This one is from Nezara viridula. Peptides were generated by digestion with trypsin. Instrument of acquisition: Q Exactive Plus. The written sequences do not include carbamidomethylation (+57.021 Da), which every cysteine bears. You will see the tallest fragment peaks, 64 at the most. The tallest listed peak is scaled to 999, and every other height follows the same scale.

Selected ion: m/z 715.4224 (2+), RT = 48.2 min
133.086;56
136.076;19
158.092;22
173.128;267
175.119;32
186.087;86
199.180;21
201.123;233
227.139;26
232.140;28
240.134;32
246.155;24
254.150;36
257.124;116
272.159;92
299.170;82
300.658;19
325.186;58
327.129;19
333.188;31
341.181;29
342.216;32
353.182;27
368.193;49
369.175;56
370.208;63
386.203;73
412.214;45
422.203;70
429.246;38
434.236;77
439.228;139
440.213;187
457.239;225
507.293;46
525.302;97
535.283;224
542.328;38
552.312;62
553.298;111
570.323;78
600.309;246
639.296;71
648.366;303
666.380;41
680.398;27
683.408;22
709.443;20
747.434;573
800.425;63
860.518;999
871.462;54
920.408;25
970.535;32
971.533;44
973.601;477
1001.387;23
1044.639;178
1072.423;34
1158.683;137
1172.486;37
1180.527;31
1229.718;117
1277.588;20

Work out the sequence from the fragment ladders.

A precursor at m/z 715.4224 with charge 2+ means a neutral mass of 1428.830 Da.

Stepping through the y ions from the C-terminus, beginning from water plus a proton (19.018):
y1 175.119: +156.101 = R
y2 232.140: +57.021 = G
y3 333.188: +101.048 = T
y4 434.236: +101.048 = T
y5 535.283: +101.047 = T
y6 648.366: +113.083 = L/I
y7 747.434: +99.068 = V
y8 860.518: +113.084 = L/I
y9 973.601: +113.083 = L/I
y10 1044.639: +71.038 = A
y11 1158.683: +114.044 = N
y12 1229.718: +71.035 = A
The last y ion falls 200.12 short of MH+, which corresponds to a mass that would fit L/I + S, or T + V

The b series goes from the N-terminus, and its starting value is a proton (1.007):
b2 201.123: +200.116 = a mass that would fit L/I + S, or T + V
b3 272.159: +71.036 = A
b4 386.203: +114.044 = N
b5 457.239: +71.036 = A
b6 570.323: +113.084 = L/I
b7 683.408: +113.085 = L/I

So far the sequence reads <gap 200.116>ANALLVLTTTGR, with masses in place of the unread parts. Any L could be I.

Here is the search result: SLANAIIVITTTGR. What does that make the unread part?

SL weighs 200.116, for the gap of 200.116.
The peptide's calculated mass is 1428.830 Da.

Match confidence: almost certain
Ions assigned: 158.092 = y1-NH3, 173.128 = a2, 175.119 = y1, 186.087 = int AN, 201.123 = b2, 232.140 = y2, 254.150 = b3-H2O, 257.124 = int ANA, 272.159 = b3, 299.170 = int LAN, 333.188 = y3, 368.193 = b4-H2O, 369.175 = b4-NH3, 370.208 = int LANA, 386.203 = b4, 429.246 = a5, 434.236 = y4, 439.228 = b5-H2O, 440.213 = b5-NH3, 457.239 = b5, 535.283 = y5, 542.328 = a6, 552.312 = b6-H2O, 553.298 = b6-NH3, 570.323 = b6, 648.366 = y6, 666.380 = b7-NH3, 683.408 = b7, 747.434 = y7, 860.518 = y8, 973.601 = y9, 1044.639 = y10, 1158.683 = y11, 1229.718 = y12
Apparently also in the isolation window: AGAPDDEMVDAVVASIPQEAR/3 at m/z 714.34, with 246.155 = y2, 600.309 = y5, 800.425 = y7, 871.462 = y8, 970.535 = y9, 1001.387 = b10, 1072.423 = b11